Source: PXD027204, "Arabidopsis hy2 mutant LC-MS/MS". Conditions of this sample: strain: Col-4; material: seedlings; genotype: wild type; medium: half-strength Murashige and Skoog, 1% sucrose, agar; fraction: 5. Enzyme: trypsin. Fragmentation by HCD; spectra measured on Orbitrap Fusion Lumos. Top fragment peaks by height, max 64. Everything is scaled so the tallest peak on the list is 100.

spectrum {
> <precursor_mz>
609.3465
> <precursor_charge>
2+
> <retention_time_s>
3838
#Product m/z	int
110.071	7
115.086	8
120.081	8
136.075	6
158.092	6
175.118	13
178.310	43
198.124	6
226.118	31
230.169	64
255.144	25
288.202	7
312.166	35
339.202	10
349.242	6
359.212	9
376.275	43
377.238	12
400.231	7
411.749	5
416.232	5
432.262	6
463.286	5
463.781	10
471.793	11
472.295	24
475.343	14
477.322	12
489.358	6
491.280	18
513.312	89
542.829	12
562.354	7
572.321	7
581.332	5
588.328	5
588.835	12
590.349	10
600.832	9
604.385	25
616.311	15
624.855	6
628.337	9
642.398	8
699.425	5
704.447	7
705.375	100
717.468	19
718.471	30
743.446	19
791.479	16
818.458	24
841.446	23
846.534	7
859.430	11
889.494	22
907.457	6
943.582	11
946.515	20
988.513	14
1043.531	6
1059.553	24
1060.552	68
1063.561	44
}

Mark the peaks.
mz,ion
705.375,b4
513.312,y5
230.169,cleaved tag
312.166,y3-NH3
226.118,AGP internal
255.144,y2-NH3
818.458,b5
841.446,y8
889.494,b6
946.515,b7
491.280,b2
175.118,y1
377.238,b1
339.202,LAGP internal
590.349,b3
628.337,y6
600.832,parent-NH3^2+
120.081,immonium F
562.354,a3
400.231,y4
158.092,y1-NH3
349.242,a1
463.286,a2

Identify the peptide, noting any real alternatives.
[TMT6plex]-FNVDLAGPR
Confidence in the match: 0.99
Next best: none

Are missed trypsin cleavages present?
The peptide contains none.

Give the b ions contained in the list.
b1, b2, b3, b4, b5, b6 and b7.

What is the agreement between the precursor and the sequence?
The m/z should be 609.3456 in theory, so the error is +1.4 ppm.